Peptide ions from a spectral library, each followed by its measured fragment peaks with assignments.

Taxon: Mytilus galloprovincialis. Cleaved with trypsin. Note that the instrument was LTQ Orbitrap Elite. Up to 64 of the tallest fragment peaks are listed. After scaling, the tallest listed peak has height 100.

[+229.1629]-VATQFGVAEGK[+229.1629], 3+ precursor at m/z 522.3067
110.071 47
120.080 49 [immonium F]
136.076 7
158.092 8
175.119 8
182.529 5
225.099 8
230.170 44 [intact tag]
232.140 39
251.247 100
253.242 39
253.254 86
255.248 45
255.261 39
257.255 44
259.262 39
259.274 34
285.099 5
301.243 10 [a1]
329.238 28 [b1]
347.166 41
370.129 4
376.276 14 [y1]
400.276 15 [b2]
412.526 5
416.270 31 [y2-17]
433.296 11 [y2]
439.448 5
453.175 4
458.152 15
462.194 5
483.311 9 [b3-18]
501.324 14 [b3]
501.358 6
512.374 5
515.290 5
529.355 34
549.225 21
559.249 12
562.337 7 [y3]
569.305 5
602.409 5
612.390 18
629.380 20 [b4]
630.401 40
633.374 11 [y4]
646.358 6
778.473 27
784.100 5
784.906 6
809.527 6
813.901 6
833.466 10 [b6]
863.827 7
1005.057 7
1023.546 8
1103.966 7
1156.394 7
1191.093 8
1205.093 7
1254.606 7
1322.213 8
1424.696 8
1446.268 8
ID confidence: 0.99

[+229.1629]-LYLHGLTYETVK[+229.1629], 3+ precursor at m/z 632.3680
110.070 73 [immonium H]
120.080 2
132.141 1
136.075 11 [immonium Y]
143.117 3 [internal GL-28]
167.092 2 [internal HG-28]
171.112 2 [internal GL]
173.148 2
175.118 2
176.158 2
186.151 2
188.158 2
195.086 6 [internal HG]
213.086 1
223.081 3
230.168 26 [intact tag]
237.122 7 [internal TY-28]
247.106 1 [internal TY-18]
248.179 4
253.240 20
253.253 19
254.148 2 [internal GLT-18]
255.246 25
255.259 23
259.260 24
259.272 28
261.267 31
265.116 4 [internal TY]
272.160 1 [internal GLT]
293.111 2 [internal YE]
308.170 2 [internal LHG]
315.257 6 [a1]
317.173 1
330.269 1
343.252 22 [b1]
356.737 1
376.273 25 [y1]
391.206 2
442.274 2
463.784 1 [b6^2]
475.340 14 [y2]
478.319 6 [a2]
506.314 54 [b2]
523.340 2
532.363 2
541.343 3
576.387 23 [y3]
591.402 15 [a3]
618.392 2
619.397 100 [b3]
687.418 4 [y4-18]
705.430 17 [y4]
728.461 9 [a4]
756.456 25 [b4]
813.477 35 [b5]
868.490 9 [y5]
898.559 4 [a6]
926.553 1 [b6]
969.538 5 [y6]
1009.594 8 [b7-18]
1139.636 2 [y8]
1157.727 1
1334.868 1
1765.567 1
ID confidence: 0.99

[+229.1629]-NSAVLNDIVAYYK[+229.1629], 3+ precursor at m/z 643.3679
110.071 8
120.081 10
136.076 26 [immonium Y]
201.123 5
228.135 6 [internal LN]
230.078 10 [internal ND]
230.170 52 [intact tag]
252.981 4
253.242 27
253.254 27
255.261 31
257.268 32
259.262 40
259.275 41
261.269 53
343.162 8 [internal LND]
344.214 7 [b1]
376.276 30 [y1]
431.244 15 [b2]
473.328 9
474.290 6 [a3]
502.283 63 [b3]
509.588 5
520.480 4
530.351 10
539.339 30 [y2]
573.353 13 [a4]
601.350 100 [b4]
622.526 4
639.846 7
652.174 5
683.068 5
702.404 18 [y3]
714.437 25 [b5]
758.437 8
773.440 40 [y4]
778.492 5
789.377 5
848.407 5
852.365 5
867.314 4
872.505 9 [y5]
943.506 82 [b7]
959.322 5
1066.111 5
1127.572 10
1132.249 5
1132.770 6
1166.539 5
1206.008 6
1207.519 6
1227.688 5
1239.939 6
1264.417 6
1316.227 6
1325.053 8
1345.218 6
1349.664 6
1471.590 6
1471.750 7
1499.622 6
1556.972 5
1676.591 9
1699.719 7
ID confidence: 0.99

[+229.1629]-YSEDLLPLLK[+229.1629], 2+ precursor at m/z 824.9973
132.141 2
136.075 3 [immonium Y]
173.149 5
183.149 5
186.152 5
188.159 8
201.124 2
211.144 8
229.118 3
229.166 2
230.169 85 [intact tag]
248.180 2
251.247 52
253.241 49
253.254 49
255.260 58
259.261 65
259.274 56
261.268 60
261.281 2
315.258 7
324.227 4 [internal LLP]
331.234 2
332.108 10 [internal SED]
343.253 8
351.311 5
365.237 13 [a1]
376.275 22 [y1]
393.232 12 [b1]
452.269 2 [a2]
480.264 7 [b2]
489.358 18 [y2]
541.369 2
544.379 2
571.364 21
576.391 3
581.309 4 [a3]
602.442 4 [y3]
609.305 5 [b3]
652.348 5
684.449 4
699.495 52 [y4]
706.321 2 [b4-18]
723.331 4
724.333 100 [b4]
750.457 6
783.514 2
809.422 12 [a5]
812.578 5 [y5]
836.422 3
837.417 43 [b5]
865.480 3
898.536 6
922.505 12 [a6]
925.664 2 [y6]
950.501 27 [b6]
1047.548 3 [b7]
1083.731 3
1160.628 2 [b8]
1192.650 2
1420.826 2
1490.854 3
1491.846 5
1493.866 4
ID confidence: 0.99